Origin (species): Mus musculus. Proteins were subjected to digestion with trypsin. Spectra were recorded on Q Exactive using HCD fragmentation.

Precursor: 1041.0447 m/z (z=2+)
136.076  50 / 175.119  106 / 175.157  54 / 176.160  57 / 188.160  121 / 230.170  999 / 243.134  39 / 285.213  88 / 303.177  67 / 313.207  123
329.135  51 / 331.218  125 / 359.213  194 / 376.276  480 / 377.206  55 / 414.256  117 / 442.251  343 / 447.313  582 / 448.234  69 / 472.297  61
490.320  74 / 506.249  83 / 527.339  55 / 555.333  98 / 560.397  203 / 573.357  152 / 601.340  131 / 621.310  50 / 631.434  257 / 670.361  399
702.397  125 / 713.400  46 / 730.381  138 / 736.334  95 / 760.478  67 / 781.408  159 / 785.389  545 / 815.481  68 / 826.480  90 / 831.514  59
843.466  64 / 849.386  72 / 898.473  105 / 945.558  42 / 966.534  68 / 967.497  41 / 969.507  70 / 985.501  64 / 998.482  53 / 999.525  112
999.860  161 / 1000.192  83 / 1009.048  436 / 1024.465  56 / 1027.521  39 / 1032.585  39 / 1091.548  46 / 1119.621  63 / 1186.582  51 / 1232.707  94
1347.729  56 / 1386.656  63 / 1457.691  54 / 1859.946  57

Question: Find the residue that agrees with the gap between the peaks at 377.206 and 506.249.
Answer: Measured gap 129.043 versus residue mass 129.043: a match to glutamate (E).

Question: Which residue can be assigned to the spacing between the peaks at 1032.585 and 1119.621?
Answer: The gap equals 87.036 and corresponds to serine (S), which has a residue mass of 87.032.

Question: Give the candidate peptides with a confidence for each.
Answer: [TMT6plex]-M[Oxidation]EIDDLSSNAEAIAK[TMT6plex]
Certainty: 0.99

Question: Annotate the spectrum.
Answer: whole tag = 230.170, y_2 = 447.313, b_5-CH4SO = 785.389, y_1 = 376.276, prec-CH4SO^2+ = 1009.048, b_4-CH4SO = 670.361, b_2-CH4SO = 442.251, y_4 = 631.434, y_3 = 560.397, b_6-CH4SO = 898.473, b_3-CH4SO = 555.333, y_10 = 1232.707, b_2 = 506.249, b_5 = 849.386, y_5 = 760.478, b_7-CH4SO = 985.501, b_11-CH4SO = 1386.656, y_9 = 1119.621, y_6 = 831.514, y_11 = 1347.729, b_1 = 377.206, b_12-CH4SO = 1457.691, b_9-CH4SO = 1186.582, y_7 = 945.558, y_8 = 1032.585

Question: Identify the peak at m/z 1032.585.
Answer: That peak, m/z 1032.585, is y_8: the last 8 residues (SNAEAIAK), charge 1+.